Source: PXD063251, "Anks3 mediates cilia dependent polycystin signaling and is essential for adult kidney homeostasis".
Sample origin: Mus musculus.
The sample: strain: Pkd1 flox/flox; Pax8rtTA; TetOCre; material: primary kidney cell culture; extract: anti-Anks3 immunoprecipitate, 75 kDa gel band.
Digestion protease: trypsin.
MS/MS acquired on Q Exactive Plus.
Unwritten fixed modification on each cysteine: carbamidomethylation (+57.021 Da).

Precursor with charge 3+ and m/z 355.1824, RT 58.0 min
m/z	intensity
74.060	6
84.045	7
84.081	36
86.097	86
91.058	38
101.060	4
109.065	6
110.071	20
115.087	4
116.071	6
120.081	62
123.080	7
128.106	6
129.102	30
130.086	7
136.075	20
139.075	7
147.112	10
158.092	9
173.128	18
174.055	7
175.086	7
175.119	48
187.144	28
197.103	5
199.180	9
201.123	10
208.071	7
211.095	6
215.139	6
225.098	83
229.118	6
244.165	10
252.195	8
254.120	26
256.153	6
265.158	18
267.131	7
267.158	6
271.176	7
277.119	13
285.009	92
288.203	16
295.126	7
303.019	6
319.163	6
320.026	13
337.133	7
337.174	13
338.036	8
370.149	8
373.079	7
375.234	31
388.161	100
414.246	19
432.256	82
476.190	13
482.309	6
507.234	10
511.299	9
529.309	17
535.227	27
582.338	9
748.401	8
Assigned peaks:
388.161  b3
86.097  L/I immonium
225.098  b2
432.256  y4
120.081  F immonium
175.119  y1
375.234  y3
535.227  b4
136.075  Y immonium
110.071  H immonium
414.246  y4-H2O
173.128  internal SL-CO
265.158  y5^2+
529.309  y5
288.203  y2
507.234  a4
201.123  internal SL
158.092  y1-NH3
511.299  y5-H2O
370.149  b3-H2O
271.176  y2-NH3
256.153  y5-H2O^2+
197.103  a2
Match: SHYFPGSLR
Confidence in the match: very high
Other candidates: nothing close
Modified residues: none | Elemental formula: C49H70N14O13 | Intensity explained: 58% | Cleavages seen: 7 of 8 | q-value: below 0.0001 | Protein's organism: Mus musculus | Observed mass: 1062.525 Da | Order not shown by the fragments: S1-H2